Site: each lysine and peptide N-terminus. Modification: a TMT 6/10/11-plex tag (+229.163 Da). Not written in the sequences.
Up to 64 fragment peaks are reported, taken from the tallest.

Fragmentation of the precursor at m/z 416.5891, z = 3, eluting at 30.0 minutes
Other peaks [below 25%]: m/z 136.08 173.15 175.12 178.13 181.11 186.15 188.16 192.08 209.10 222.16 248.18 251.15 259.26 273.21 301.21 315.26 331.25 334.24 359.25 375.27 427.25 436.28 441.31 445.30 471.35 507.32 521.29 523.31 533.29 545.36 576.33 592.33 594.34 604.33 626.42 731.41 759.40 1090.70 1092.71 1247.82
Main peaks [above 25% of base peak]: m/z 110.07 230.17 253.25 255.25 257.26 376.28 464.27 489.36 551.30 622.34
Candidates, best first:
1. AYSAHLK: firm
Modifications: only the fixed ones; Chemical formula: C52[13C]8H96N12[15N]2O14; Calculated monoisotopic mass: 1246.7440 Da; Precursor mass error: +1.2 ppm; Protein match: Protein component of the small (40S) ribosomal subunit (KIW84_044808, A0A9D5ATF0); Residues: 18-24; Species: Pisum sativum
Assignments: H immonium at 110.07, Y immonium at 136.08, int. AH-CO at 181.11, int. AH at 209.10, cleaved tag at 230.17, int. HL at 251.15, a1 at 273.21, b1 at 301.21, y1-NH3 at 359.25, y1 at 376.28, a2 at 436.28, b2 at 464.27, y2-H2O at 471.35, y2 at 489.36, a3 at 523.31, b3-H2O at 533.29, b3 at 551.30, a4 at 594.34, b4-H2O at 604.33, b4 at 622.34, y3 at 626.42, a5 at 731.41, b5 at 759.40

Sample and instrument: Organism: Lathyrus oleraceus subsp. oleraceus. Experimental condition: material: seed protein isolate. The proteins had been digested by trypsin. Instrument | Q Exactive.